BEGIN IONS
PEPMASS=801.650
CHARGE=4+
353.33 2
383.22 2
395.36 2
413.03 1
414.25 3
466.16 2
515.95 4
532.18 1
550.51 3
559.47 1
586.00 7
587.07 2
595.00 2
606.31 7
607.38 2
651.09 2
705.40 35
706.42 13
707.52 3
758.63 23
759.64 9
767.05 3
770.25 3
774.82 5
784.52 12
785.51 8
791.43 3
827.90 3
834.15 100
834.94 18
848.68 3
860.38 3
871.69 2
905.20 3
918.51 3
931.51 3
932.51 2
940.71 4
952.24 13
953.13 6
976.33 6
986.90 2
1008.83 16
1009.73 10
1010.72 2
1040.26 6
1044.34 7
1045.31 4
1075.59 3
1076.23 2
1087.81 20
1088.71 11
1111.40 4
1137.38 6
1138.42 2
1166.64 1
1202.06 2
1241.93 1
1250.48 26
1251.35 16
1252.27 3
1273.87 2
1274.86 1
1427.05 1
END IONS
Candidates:
- [Carbamidomethyl]-RDNYVPEVSALDQEIIEVDPDTKEMLK (0.20)
- RD[Carbamidomethyl]NYVPEVSALDQEIIEVDPDTKEMLK (0.10)
Localization is not certain.
Observed mass: 3202.571 Da
Annotation for the first candidate: y16++ = 952.24, y17++ = 1008.83, y18++ = 1044.34, y19++ = 1087.81, y20++ = 1137.38, y20+++ = 758.63, y22++ = 1250.48, y22+++ = 834.15, b4 = 606.31, b5 = 705.40, b7 = 931.51, b8++ = 515.95, b6-H2O = 784.52, b4 isotope = 607.38, b5 isotope = 706.42, b7 isotope = 932.51

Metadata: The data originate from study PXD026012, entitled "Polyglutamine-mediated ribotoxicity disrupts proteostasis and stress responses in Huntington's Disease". Species in the dataset: Homo sapiens and Mus musculus. Recorded for this sample: method: CID, ion trap MS/MS peak list (MaxQuant). Protease for the digest: trypsin. Low-resolution MS/MS; allow 0.5 m/z on fragment masses.